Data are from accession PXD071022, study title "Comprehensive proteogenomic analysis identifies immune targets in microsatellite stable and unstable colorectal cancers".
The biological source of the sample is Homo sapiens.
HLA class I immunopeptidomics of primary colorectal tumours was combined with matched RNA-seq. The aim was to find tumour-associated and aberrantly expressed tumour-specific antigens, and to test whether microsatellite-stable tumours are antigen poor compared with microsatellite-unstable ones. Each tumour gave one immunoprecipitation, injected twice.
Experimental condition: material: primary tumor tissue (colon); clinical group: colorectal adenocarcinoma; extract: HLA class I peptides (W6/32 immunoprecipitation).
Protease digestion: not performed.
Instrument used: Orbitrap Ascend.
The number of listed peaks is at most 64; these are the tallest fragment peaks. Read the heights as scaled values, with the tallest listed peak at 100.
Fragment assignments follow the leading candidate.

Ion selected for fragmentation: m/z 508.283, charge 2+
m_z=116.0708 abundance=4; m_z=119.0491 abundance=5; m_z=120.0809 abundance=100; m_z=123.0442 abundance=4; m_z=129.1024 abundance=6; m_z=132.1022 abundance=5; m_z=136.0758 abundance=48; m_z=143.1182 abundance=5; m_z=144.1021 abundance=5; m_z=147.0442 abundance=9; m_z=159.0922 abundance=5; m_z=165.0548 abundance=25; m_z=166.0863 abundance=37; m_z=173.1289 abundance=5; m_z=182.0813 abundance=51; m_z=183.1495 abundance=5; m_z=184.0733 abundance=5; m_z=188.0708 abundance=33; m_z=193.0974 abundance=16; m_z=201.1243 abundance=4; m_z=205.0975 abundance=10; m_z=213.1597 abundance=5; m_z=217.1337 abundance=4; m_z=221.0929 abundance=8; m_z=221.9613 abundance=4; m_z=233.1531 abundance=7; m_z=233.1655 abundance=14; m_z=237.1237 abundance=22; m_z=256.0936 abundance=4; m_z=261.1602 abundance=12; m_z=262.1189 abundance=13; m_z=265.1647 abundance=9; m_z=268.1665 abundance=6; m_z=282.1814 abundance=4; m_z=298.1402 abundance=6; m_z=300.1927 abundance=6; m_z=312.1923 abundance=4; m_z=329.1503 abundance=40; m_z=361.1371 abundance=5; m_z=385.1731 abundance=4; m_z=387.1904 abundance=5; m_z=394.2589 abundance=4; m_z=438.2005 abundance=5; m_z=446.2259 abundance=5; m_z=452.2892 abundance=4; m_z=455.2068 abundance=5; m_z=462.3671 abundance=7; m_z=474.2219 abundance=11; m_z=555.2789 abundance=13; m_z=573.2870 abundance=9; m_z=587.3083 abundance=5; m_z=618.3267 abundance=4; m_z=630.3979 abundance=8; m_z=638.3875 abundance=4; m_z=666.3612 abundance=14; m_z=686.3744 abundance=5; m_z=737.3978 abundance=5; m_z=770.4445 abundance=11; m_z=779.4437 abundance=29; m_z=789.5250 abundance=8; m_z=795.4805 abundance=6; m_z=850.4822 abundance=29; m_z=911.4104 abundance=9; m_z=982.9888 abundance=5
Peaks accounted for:
y1 166.0863
y2 237.1237
y7 795.4805
b2 221.0929
b6 666.3612
b7 779.4437
b8 850.4822
a2 193.0974
immonium F 120.0809
immonium Y 136.0758
Likeliest peptide: GYGKFLIAF
Chance of being right: 0.95
Alternatives: none
Modifications: none | Calculated monoisotopic mass: 1014.5539 Da | Cleavages seen: 4 of 8 | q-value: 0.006 | From protein: Histone acetyltransferase KAT8 (KAT8, Q9H7Z6) | Location: 327-335 | Order taken from the database: G1-Y2, G3-L6